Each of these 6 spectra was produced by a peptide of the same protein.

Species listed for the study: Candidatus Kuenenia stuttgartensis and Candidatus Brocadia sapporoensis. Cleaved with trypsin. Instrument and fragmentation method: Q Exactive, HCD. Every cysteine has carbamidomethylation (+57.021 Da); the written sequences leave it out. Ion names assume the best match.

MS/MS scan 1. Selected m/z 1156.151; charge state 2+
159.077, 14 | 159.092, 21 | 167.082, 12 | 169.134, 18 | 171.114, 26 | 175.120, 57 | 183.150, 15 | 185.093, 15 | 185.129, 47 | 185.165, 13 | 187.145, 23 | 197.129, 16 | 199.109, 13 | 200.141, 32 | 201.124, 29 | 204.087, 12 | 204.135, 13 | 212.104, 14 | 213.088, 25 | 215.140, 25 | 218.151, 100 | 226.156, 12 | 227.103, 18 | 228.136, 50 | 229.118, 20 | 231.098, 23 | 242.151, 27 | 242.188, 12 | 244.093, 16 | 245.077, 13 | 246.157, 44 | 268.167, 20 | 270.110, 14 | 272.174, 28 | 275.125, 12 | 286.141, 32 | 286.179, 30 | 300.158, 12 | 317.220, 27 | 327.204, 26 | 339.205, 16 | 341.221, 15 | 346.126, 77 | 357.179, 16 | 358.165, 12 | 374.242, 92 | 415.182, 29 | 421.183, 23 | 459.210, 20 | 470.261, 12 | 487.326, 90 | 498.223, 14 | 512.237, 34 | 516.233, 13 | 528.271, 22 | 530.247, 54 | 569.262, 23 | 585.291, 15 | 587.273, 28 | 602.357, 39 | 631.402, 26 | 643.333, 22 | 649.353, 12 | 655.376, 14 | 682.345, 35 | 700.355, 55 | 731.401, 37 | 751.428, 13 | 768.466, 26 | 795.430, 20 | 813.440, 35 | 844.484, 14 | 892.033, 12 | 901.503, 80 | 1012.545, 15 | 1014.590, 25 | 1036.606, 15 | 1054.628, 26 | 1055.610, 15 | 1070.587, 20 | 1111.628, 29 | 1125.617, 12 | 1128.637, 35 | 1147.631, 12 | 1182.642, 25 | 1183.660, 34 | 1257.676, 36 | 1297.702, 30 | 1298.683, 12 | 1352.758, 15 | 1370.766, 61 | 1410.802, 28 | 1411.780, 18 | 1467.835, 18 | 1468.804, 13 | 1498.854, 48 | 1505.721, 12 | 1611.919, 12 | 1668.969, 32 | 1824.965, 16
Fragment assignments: 171.114 [LG internal]; 185.129 [b2]; 187.145 [IT-CO internal]; 197.129 [IT-H2O internal]; 200.141 [y2-H2O]; 201.124 [y2-NH3]; 213.088 [TE-H2O internal]; 215.140 [IT internal]; 218.151 [y2]; 228.136 [NI internal]; 229.118 [DL internal]; 231.098 [TE internal]; 242.188 [LK internal]; 244.093 [EN internal]; 245.077 [ED internal]; 268.167 [b3-H2O]; 286.141 [DLG internal]; 286.179 [b3]; 300.158 [GIE internal]; 317.220 [y3]; 341.221 [LGVA internal]; 346.126 [TED internal]; 357.179 [LEN internal]; 358.165 [EDL internal]; 374.242 [y4]; 415.182 [EDLG internal]; 459.210 [ITED internal]; 470.261 [LENI internal]; 487.326 [y5]; 512.237 [b5-H2O]; 530.247 [b5]; 602.357 [y6]; 643.333 [b6]; 649.353 [b12++]; 682.345 [b7-H2O]; 700.355 [b7]; 731.401 [y7]; 795.430 [b8-H2O]; 813.440 [b8]; 844.484 [y8]; 901.503 [y9]; 1014.590 [y10]; 1036.606 [b10-H2O]; 1054.628 [b10]; 1111.628 [y21-H2O++]; 1128.637 [y11]; 1147.631 [precursor-NH3++]; 1183.660 [b11]; 1257.676 [y12]; 1297.702 [b12]; 1352.758 [y13-H2O]; 1370.766 [y13]; 1410.802 [b13]; 1467.835 [b14]; 1498.854 [y14]; 1611.919 [y15]; 1668.969 [y16]; 1824.965 [b17]
Proposed peptide: AITEDLGLKLENIGIEDLGVAK - confident, 99%

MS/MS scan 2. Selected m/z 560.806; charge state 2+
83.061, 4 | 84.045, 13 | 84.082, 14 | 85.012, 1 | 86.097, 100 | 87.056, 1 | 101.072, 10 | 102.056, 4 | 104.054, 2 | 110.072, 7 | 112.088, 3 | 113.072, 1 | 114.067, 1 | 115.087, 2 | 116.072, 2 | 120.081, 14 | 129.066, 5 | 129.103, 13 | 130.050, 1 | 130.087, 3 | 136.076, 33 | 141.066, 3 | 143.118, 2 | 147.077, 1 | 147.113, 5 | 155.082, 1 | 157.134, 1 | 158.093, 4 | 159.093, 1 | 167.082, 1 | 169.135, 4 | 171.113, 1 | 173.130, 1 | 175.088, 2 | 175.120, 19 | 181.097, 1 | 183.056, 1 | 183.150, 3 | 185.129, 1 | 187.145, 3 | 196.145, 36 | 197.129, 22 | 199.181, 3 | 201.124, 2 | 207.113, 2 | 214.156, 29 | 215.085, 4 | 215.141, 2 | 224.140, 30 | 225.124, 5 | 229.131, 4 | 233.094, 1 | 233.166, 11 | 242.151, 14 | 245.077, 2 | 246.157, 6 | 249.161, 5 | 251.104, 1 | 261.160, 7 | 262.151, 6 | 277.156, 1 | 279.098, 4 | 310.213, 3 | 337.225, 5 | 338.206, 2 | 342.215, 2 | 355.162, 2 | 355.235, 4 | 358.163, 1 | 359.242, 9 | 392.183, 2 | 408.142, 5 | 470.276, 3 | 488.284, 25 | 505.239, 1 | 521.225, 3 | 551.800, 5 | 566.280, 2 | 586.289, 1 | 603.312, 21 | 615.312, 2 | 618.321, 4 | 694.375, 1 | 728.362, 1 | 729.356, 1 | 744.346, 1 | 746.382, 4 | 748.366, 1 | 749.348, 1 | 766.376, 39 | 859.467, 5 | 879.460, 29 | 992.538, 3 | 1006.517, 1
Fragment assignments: 84.045 [E-H2O immonium]; 86.097 [L/I immonium]; 101.072 [a1]; 102.056 [E immonium]; 112.088 [R-NH3 immonium]; 136.076 [Y immonium]; 157.134 [IA-CO internal]; 158.093 [y1-NH3]; 175.120 [y1]; 185.129 [IA internal]; 214.156 [a2]; 224.140 [b2-H2O]; 225.124 [b2-NH3]; 229.131 [y2-NH3]; 242.151 [b2]; 245.077 [DE internal]; 246.157 [y2]; 249.161 [IY-CO internal]; 251.104 [YD-CO internal]; 277.156 [IY internal]; 279.098 [YD internal]; 337.225 [b3-H2O]; 338.206 [b3-NH3]; 342.215 [y3-NH3]; 355.235 [b3]; 358.163 [DEI internal]; 359.242 [y3]; 392.183 [IYD internal]; 408.142 [YDE internal]; 470.276 [y4-H2O]; 488.284 [y4]; 521.225 [IYDE internal]; 551.800 [precursor-H2O++]; 586.289 [y5-NH3]; 603.312 [y5]; 615.312 [b5-H2O]; 748.366 [y6-H2O]; 749.348 [y6-NH3]; 766.376 [y6]; 879.460 [y7]; 992.538 [y8]
Proposed peptide: QLIYDEIAR - confident, 99%

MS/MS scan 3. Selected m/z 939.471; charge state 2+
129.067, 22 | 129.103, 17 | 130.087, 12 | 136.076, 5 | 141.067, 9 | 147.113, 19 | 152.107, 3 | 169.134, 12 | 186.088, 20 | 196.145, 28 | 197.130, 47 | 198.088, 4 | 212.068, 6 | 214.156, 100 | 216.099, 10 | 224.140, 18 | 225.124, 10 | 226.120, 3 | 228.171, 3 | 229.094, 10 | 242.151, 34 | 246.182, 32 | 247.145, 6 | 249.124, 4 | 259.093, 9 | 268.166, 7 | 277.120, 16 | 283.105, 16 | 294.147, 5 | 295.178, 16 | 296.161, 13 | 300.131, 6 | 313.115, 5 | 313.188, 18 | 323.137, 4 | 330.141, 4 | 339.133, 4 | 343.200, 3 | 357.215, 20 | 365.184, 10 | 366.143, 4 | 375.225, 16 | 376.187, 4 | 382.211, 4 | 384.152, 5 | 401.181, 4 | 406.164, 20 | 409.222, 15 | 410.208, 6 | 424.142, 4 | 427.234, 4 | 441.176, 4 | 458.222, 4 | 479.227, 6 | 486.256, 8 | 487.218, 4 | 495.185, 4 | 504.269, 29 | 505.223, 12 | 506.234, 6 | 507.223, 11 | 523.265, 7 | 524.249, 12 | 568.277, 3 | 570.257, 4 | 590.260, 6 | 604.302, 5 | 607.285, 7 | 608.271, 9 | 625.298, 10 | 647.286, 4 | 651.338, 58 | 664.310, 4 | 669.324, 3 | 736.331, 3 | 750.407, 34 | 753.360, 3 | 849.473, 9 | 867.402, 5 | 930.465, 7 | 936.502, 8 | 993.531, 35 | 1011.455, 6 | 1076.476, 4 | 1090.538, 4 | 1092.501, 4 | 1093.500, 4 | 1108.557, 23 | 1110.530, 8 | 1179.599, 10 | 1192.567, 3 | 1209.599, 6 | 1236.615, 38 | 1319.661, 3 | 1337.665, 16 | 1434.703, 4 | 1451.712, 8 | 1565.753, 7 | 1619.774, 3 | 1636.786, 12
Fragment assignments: 129.067 [GA internal]; 129.103 [y1-H2O]; 130.087 [y1-NH3]; 147.113 [y1]; 186.088 [AN internal]; 198.088 [NT-H2O internal]; 214.156 [a2]; 216.099 [NT internal]; 224.140 [b2-H2O]; 225.124 [b2-NH3]; 228.171 [y2-H2O]; 229.094 [NN internal]; 242.151 [b2]; 246.182 [y2]; 247.145 [VF internal]; 249.124 [FE-CO internal]; 259.093 [EE internal]; 277.120 [FE internal]; 295.178 [b3-H2O]; 296.161 [b3-NH3]; 300.131 [ANN internal]; 313.188 [b3]; 330.141 [NNT internal]; 343.200 [GSVV internal]; 357.215 [y3-H2O]; 375.225 [y3]; 376.187 [VFE internal]; 401.181 [ANNT internal]; 406.164 [FEE internal]; 409.222 [b4-H2O]; 410.208 [b4-NH3]; 427.234 [b4]; 486.256 [y4-H2O]; 504.269 [y4]; 523.265 [b5-H2O]; 524.249 [b5-NH3]; 625.298 [b6-NH3]; 651.338 [y5]; 750.407 [y6]; 753.360 [b8-NH3]; 849.473 [y7]; 867.402 [b9-H2O]; 930.465 [precursor-H2O++]; 936.502 [y8]; 993.531 [y9]; 1011.455 [b11-H2O]; 1090.538 [y10-H2O]; 1108.557 [y10]; 1110.530 [b12-H2O]; 1179.599 [y11]; 1209.599 [b13-H2O]; 1236.615 [y12]; 1319.661 [y13-H2O]; 1337.665 [y13]; 1451.712 [y14]; 1565.753 [y15]; 1619.774 [y16-NH3]; 1636.786 [y16]
Proposed peptide: QIANNTGADGSVVFEEVK - confident, 99%

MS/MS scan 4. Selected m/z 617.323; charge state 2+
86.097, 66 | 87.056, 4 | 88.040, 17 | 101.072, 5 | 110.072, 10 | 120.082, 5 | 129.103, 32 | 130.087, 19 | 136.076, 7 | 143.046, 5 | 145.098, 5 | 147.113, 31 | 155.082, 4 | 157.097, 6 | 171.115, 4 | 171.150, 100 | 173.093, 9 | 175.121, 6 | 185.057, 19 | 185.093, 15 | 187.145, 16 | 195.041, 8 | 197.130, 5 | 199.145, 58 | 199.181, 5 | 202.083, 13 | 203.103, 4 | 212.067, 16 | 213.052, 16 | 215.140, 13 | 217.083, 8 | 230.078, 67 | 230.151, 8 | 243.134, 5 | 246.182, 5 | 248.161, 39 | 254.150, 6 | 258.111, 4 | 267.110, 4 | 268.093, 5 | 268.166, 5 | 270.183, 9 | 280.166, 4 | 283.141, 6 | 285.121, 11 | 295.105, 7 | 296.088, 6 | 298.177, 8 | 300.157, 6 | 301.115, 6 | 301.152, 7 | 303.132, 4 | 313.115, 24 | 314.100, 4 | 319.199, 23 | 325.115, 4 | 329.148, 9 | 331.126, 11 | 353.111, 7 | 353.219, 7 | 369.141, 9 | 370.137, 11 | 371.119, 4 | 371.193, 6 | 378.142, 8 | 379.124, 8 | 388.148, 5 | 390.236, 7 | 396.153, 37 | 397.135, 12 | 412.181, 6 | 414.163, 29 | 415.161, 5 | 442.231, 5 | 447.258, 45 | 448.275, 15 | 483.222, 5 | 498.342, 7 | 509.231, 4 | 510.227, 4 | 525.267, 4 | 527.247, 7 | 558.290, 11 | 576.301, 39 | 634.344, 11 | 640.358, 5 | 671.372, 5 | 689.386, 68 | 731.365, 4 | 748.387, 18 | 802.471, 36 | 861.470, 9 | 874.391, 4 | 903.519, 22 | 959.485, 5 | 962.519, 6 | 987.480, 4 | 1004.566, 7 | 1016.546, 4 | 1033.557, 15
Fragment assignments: 86.097 [L/I immonium]; 87.056 [N immonium]; 88.040 [a1]; 129.103 [y1-H2O]; 130.087 [y1-NH3]; 145.098 [AT-CO internal]; 147.113 [y1]; 155.082 [AT-H2O internal]; 173.093 [AT internal]; 185.093 [TT-H2O internal]; 187.145 [TI-CO internal]; 197.130 [TI-H2O internal]; 202.083 [a2]; 203.103 [TT internal]; 212.067 [b2-H2O]; 213.052 [b2-NH3]; 215.140 [TI internal]; 230.078 [b2]; 230.151 [y2-H2O]; 243.134 [IE internal]; 248.161 [y2]; 258.111 [EGA internal]; 300.157 [IEG internal]; 301.152 [GAAT internal]; 303.132 [a3]; 313.115 [b3-H2O]; 314.100 [b3-NH3]; 319.199 [y3]; 329.148 [EGAA internal]; 331.126 [b3]; 371.193 [IEGA internal]; 390.236 [y4]; 414.163 [b4-H2O]; 447.258 [y5]; 527.247 [b5-H2O]; 558.290 [y6-H2O]; 576.301 [y6]; 671.372 [y7-H2O]; 689.386 [y7]; 802.471 [y8]; 903.519 [y9]; 1004.566 [y10]
Proposed peptide: DNTTIIEGAATK - confident, 99%
Probably co-isolated: VVATINGESITK (2+, m/z 616.35): 199.145 [b2]; 270.183 [b3]; 634.344 [y6]; 748.387 [y7]; 861.470 [y8]; 962.519 [y9]; 1033.557 [y10]

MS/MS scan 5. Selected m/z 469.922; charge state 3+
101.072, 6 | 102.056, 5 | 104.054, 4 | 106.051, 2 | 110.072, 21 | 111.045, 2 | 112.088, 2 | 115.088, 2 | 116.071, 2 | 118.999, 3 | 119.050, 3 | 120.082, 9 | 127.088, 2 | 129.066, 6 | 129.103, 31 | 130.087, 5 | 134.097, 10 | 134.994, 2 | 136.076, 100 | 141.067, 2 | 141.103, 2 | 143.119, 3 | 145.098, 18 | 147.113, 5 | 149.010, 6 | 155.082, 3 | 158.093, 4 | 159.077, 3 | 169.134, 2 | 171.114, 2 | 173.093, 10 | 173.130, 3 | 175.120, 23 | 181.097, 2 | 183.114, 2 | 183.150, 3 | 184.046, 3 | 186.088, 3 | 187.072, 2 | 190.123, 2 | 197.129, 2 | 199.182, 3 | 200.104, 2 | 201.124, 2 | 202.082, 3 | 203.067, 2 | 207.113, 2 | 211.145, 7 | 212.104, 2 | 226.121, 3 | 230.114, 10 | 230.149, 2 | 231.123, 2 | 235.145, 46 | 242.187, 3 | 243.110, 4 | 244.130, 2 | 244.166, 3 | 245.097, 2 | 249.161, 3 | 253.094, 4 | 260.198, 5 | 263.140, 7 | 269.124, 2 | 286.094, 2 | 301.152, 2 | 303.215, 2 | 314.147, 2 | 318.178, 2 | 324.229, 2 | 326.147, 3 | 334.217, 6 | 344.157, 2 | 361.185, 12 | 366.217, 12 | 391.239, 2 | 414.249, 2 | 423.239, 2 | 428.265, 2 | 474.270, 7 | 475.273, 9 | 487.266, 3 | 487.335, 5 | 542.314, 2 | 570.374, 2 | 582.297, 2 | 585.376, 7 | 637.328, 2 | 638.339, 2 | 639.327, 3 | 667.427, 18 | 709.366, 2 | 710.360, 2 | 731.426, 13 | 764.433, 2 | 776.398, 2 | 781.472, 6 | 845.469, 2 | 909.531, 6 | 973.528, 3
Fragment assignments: 104.054 [M immonium]; 112.088 [R-NH3 immonium]; 136.076 [Y immonium]; 158.093 [y1-NH3]; 175.120 [y1]; 200.104 [AGA internal]; 212.104 [TAG-H2O internal]; 230.114 [TAG internal]; 235.145 [a2]; 243.110 [GAN internal]; 263.140 [b2]; 301.152 [TAGA internal]; 303.215 [y2]; 314.147 [AGAN internal]; 334.217 [y6-CH4SO++]; 366.217 [y6++]; 391.239 [y7-CH4SO++]; 423.239 [y7++]; 487.266 [y9++]; 487.335 [y4]; 570.374 [y5-CH4SO]; 667.427 [y6-CH4SO]; 731.426 [y6]; 781.472 [y7-CH4SO]; 845.469 [y7]; 909.531 [y9-CH4SO]; 973.528 [y9]
Proposed peptide: YVTAGANPM(+15.99)ALKR - confident, 99%

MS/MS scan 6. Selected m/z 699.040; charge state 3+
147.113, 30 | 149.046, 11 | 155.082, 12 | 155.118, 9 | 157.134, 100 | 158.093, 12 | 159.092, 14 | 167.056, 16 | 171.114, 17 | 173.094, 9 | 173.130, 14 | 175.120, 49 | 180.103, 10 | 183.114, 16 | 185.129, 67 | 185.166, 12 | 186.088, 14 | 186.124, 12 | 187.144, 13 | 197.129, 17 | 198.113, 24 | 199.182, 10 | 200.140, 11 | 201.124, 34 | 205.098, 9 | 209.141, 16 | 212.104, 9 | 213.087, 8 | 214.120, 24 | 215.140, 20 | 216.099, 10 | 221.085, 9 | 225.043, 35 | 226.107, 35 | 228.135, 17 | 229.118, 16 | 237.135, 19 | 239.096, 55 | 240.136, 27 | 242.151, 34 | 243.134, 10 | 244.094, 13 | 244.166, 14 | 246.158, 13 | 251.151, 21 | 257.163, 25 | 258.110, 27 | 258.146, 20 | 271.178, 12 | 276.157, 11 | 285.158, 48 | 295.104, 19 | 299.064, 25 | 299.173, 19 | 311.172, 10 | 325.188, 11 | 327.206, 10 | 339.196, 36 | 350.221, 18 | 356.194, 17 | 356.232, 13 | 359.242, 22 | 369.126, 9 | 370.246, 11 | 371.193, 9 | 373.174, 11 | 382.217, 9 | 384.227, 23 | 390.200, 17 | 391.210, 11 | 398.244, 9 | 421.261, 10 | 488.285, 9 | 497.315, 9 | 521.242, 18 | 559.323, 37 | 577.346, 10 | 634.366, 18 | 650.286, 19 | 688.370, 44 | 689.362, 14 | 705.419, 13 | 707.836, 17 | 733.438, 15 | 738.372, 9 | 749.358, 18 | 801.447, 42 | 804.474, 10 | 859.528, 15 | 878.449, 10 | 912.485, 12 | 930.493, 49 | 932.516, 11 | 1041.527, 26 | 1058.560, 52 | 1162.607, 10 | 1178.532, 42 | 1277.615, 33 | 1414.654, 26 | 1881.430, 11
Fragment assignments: 147.113 [y1]; 157.134 [a2]; 185.129 [b2]; 186.088 [AGG internal]; 214.120 [GGV internal]; 228.135 [GVA internal]; 242.151 [b3]; 258.146 [y2-H2O]; 271.178 [a4]; 276.157 [y2]; 285.158 [AGGV internal]; 299.173 [b4]; 327.206 [GVAV internal]; 350.221 [VIH internal]; 370.246 [a5]; 373.174 [y3-NH3]; 390.200 [y3]; 398.244 [b5]; 421.261 [AVIH internal]; 521.242 [y4]; 650.286 [y5]; 707.836 [y13++]; 749.358 [y6]; 1178.532 [y11]; 1277.615 [y12]; 1414.654 [y13]
Proposed peptide: LAGGVAVIHVGAATEVEMNEK - probable, 90%

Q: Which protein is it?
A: Chaperonin GroEL (groEL, Q1PY41, Kuenenia stuttgartiensis).

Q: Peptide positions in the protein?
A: QLIYDEIAR (5-13), YVTAGANPMALKR (106-118), AITEDLGLKLENIGIEDLGVAK (300-321), DNTTIIEGAATK (328-339), LAGGVAVIHVGAATEVEMNEK (372-392), QIANNTGADGSVVFEEVK (454-471).

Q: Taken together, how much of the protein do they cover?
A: Of 539 residues, they cover 95 (18%).